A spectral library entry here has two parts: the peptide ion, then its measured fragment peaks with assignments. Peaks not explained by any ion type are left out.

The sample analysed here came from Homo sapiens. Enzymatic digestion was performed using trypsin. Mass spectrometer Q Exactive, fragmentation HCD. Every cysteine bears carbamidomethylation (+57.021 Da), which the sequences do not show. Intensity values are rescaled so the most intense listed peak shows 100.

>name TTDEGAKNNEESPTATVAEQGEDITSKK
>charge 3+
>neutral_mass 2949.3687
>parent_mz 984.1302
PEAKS
(129.102 16%) y1-18
(130.086 5%) y1-17
(147.113 7%) y1
(203.103 4%) b2
(275.208 6%) y2
(362.240 5%) y3
(371.190 6%) int(PTAT)
(463.287 15%) y4
(576.373 13%) y5
(595.249 5%) b11^2+
(603.303 17%) y11^2+
(652.843 4%) y12^2+
(728.810 13%) b14-18^2+
(737.811 5%) b14^2+
(764.328 13%) b15-18^2+
(814.853 25%) b16-18^2+
(823.861 16%) b16^2+
(837.931 17%) y16^2+
(864.393 4%) b17-18^2+
(877.462 42%) y8
(881.445 5%) y17^2+
(973.441 4%) b19^2+
(978.133 5%) parent-18^3+
(988.491 7%) y9-17
(1005.518 17%) y9
(1060.446 15%) b10
(1116.545 5%) y10-18
(1134.561 39%) y10
(1188.575 6%) y22^2+
(1189.494 22%) b11
(1205.598 100%) y11
(1258.518 12%) b12-18
(1276.528 47%) b12
(1304.667 37%) y12
(1405.717 33%) y13
(1474.627 4%) b14
(1476.755 7%) y14
(1545.654 6%) b15
(1674.839 6%) y16
Certainty: confident, 99%

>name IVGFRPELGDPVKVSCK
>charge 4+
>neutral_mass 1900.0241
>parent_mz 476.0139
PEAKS
(120.081 13%) immonium F
(129.102 53%) y1-18
(130.086 13%) y1-17
(143.118 20%) int(LG-28)
(147.113 19%) y1
(169.133 29%) int(PV-28)
(171.112 5%) int(LG)
(185.165 79%) a2
(187.108 7%) int(VS)
(197.128 13%) int(PV)
(213.159 17%) b2
(227.102 4%) int(PE)
(248.069 5%) int(SC)
(302.660 4%) y5-17^2+
(307.143 11%) y2
(311.172 10%) y5^2+
(325.223 4%) int(PVK)
(361.198 10%) int(GFR)
(394.175 26%) y3
(400.228 6%) b7^2+
(400.723 4%) y7-17^2+
(409.233 100%) y7^2+
(424.292 4%) int(PVKV)
(460.266 4%) int(VGFR)
(493.243 36%) y4
(512.235 7%) int(PELGD)
(563.630 42%) y15^3+
(596.652 20%) y16^3+
(603.326 5%) y5-18
(621.338 69%) y5
(664.846 5%) y12^2+
(720.406 17%) y6
(799.444 5%) b7
(800.440 7%) y7-17
(817.458 20%) y7
(844.937 6%) y15^2+
(845.441 8%) y15^2+ 13C
(971.493 50%) y9-18
Certainty: confident, 99%